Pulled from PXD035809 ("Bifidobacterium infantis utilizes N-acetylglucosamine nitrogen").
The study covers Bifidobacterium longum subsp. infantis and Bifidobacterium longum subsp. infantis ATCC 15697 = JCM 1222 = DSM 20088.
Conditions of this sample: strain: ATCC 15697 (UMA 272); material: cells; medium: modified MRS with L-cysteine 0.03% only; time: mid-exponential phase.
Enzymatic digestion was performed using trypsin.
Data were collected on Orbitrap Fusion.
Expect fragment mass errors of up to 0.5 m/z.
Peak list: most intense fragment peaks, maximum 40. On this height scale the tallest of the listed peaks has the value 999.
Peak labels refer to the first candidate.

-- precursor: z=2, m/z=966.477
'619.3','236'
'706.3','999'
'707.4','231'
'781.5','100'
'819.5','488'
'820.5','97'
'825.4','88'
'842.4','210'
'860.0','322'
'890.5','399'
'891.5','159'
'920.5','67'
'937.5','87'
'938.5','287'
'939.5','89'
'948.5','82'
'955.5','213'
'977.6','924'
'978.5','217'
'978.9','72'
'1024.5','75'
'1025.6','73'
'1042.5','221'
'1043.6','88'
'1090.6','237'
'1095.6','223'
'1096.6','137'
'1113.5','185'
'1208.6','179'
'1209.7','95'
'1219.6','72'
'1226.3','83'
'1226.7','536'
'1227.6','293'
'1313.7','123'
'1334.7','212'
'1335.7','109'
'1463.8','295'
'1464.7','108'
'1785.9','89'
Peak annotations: 619.3: y5, 706.3: y6, 819.5: y7, 890.5: y8, 977.6: y9, 1090.6: y10, 1219.6: y11, 1334.7: y12, 1463.8: y13, 842.4: b8, 955.5: b9, 1042.5: b10, 1113.5: b11, 1226.7: b12, 1313.7: b13, 1785.9: b17, 825.4: b8-NH3, 937.5: b9-H2O, 938.5: b9-NH3, 1024.5: b10-H2O, 1095.6: b11-H2O, 1208.6: b12-H2O, 707.4: y6 M+1, 820.5: y7 M+1, 891.5: y8 M+1, 939.5: b9-NH3 M+1, 978.5: y9 M+1, 1043.6: b10 M+1, 1096.6: b11-H2O M+1, 1227.6: b12 M+1, 1335.7: y12 M+1, 1464.7: y13 M+1
Assignment: AVNALEDEISALSDEDLK (prob. 99%)
Monoisotopic mass: 1930.9371 Da; Share of listed intensity explained: 90%; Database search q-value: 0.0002; Organism: Bifidobacterium longum; Precursor neutral mass: 1930.939 Da; Order not shown by the fragments: A1-L5, D14-L17